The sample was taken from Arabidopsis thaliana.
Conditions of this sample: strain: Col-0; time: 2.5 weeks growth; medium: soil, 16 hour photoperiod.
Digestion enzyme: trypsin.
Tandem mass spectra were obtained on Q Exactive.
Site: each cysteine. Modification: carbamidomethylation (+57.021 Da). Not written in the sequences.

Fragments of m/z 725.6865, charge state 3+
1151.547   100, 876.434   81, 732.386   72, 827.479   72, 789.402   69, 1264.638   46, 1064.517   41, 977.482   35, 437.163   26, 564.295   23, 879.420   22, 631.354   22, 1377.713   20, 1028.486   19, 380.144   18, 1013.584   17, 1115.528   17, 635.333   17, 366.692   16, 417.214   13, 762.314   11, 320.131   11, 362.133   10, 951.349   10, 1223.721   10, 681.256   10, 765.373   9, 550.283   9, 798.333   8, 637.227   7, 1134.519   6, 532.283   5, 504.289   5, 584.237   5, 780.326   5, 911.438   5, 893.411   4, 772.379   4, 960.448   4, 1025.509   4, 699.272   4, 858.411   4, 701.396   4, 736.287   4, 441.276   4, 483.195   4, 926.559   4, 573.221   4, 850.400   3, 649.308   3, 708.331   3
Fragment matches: 362.133 is b3-H2O+, 366.692 is y7++, 380.144 is b3+, 417.214 is y4+, 437.163 is b4+, 564.295 is y5+, 584.237 is b5+, 635.333 is y6+, 681.256 is b6-H2O+, 699.272 is b6+, 732.386 is y7+, 772.379 is y8-NH3+, 780.326 is b7-H2O+, 789.402 is y8+, 798.333 is b7+, 858.411 is y9-H2O+, 876.434 is y9+, 893.411 is b8-H2O+, 960.448 is y10-NH3+, 977.482 is y10+, 1028.486 is y20-H2O++, 1064.517 is y11+, 1134.519 is y12-NH3+, 1151.547 is y12+, 1264.638 is y13+, 1377.713 is y14+
Interpretation: TS[Formyl]YGFDVLLSSTSGPAFNAGR (confidence 40%); alternatively [Formyl]-TSYGFDVLLSSTSGPAFNAGR (confidence 25%); alternatively T[Formyl]SYGFDVLLSSTSGPAFNAGR (confidence 20%)
The site of the modification is ambiguous.
Precursor neutral mass: 2174.038 Da